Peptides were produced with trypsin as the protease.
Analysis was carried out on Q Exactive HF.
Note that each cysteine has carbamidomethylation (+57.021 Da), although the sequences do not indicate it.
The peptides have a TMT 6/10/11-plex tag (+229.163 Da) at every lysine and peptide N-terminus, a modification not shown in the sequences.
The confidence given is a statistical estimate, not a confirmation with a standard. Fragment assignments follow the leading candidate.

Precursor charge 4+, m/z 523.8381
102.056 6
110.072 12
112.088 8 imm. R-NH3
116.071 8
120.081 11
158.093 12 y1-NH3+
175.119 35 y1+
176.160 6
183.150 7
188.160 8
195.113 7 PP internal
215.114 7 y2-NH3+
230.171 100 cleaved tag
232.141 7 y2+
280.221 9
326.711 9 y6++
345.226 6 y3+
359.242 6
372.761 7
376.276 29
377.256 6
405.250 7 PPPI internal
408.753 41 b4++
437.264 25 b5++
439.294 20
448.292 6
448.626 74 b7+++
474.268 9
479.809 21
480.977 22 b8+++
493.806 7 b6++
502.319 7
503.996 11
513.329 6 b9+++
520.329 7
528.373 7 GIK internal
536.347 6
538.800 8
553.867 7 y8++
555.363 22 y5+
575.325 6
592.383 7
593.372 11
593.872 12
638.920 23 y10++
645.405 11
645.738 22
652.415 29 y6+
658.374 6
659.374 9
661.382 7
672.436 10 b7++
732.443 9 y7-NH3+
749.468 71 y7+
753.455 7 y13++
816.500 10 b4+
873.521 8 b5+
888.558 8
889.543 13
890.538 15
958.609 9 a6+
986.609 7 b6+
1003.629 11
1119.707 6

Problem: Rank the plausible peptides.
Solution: KGGDGIKPPPIIGR
Confidence in the match: very high

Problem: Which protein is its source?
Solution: Obg-like ATPase 1 (Ola1, Q9CZ30), residues 5 to 18.